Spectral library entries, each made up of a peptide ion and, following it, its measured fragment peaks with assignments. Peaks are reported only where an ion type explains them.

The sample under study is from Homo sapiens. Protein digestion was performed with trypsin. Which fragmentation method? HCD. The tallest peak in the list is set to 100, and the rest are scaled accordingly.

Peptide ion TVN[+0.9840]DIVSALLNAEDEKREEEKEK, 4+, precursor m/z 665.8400
(129.103,10) "y1-H2O+"
(173.129,100) "a2+"
(201.124,26) "b2+"
(231.061,5) "internal N[+0.9840]D"
(316.150,5) "b3+"
(344.145,28) "internal N[+0.9840]DI"
(431.172,4) "b4+"
(443.214,9) "internal VN[+0.9840]DI"
(744.056,4) "y19+++"
(760.364,4) "y12++"
(791.369,9) "y6+"
(808.873,5) "y13-NH3++"
(817.389,31) "y13++"
(865.419,10) "y14-NH3++"
(873.928,25) "y14++"
(874.429,34) "y14++ iso1"
(930.471,21) "y15++"
(965.993,15) "y16++"
(1000.995,13) "y17-NH3++"
(1009.509,66) "y17++"
(1059.042,37) "y18++"
Confidence: near certain, 98%